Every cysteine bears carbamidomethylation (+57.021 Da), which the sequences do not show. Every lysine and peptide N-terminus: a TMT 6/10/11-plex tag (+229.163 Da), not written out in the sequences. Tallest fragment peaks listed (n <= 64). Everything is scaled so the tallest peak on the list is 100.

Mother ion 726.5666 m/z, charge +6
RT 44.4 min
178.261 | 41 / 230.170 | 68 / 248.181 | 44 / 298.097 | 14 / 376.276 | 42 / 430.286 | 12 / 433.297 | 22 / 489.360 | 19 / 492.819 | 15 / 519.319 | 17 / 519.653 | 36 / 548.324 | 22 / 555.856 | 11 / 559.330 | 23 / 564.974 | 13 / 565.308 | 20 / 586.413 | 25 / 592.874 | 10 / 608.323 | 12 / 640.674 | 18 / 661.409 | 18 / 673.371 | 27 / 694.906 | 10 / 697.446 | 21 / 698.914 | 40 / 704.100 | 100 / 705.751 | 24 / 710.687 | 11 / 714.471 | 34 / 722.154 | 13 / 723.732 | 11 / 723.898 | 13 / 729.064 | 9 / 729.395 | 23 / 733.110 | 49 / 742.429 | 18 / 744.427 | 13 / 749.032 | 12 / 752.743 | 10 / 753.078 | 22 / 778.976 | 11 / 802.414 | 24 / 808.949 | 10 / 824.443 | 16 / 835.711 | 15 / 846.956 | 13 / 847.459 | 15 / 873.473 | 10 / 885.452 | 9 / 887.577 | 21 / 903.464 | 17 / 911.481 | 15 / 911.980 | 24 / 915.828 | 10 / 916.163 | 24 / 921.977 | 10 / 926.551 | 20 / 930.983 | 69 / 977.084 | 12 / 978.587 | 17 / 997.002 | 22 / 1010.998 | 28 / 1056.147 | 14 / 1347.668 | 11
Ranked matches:
1. SLENETLNKEEDCHSPTSKPSKPDQPLK 0.99
Chemical formula: C174[13C]20H318N43[15N]5O61S
Mass error: +1.4 ppm
Bonds covered: 17 of 27
Protein match: Eukaryotic translation initiation factor 4B (Eif4b, G3IH96)
Location: 450-477
Taxon: Cricetulus griseus
Precursor neutral mass: 4353.356 Da
Peak assignments: intact tag at 230.17; internal-CH at 298.10; y1 at 376.28; b2 at 430.29; y2 at 489.36; b3 at 559.33; y3 at 586.41; b4 at 673.37; y4-NH3 at 697.45; y13 3+ at 704.10; y4 at 714.47; parent-NH3 6+ at 723.73; parent-NH3 6+ iso1 at 723.90; y14 3+ at 733.11; b9 2+ at 744.43; b15 3+ at 749.03; b5 at 802.41; b10 2+ at 808.95; b11 2+ at 873.47; b6-H2O at 885.45; b6 at 903.46; b12-H2O 2+ at 921.98; y6 at 926.55; b12 2+ at 930.98; b13 2+ at 1011.00

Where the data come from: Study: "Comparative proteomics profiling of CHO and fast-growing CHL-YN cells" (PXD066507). Origin (species): Cricetulus griseus. Experimental condition: tmt channels: CHO-K1-IgG cells, CHL-YN-IgG cells, lung tissue (triplicates); fraction: 12. Proteolysis was carried out with trypsin. Run on Orbitrap Fusion Lumos, fragmented with HCD.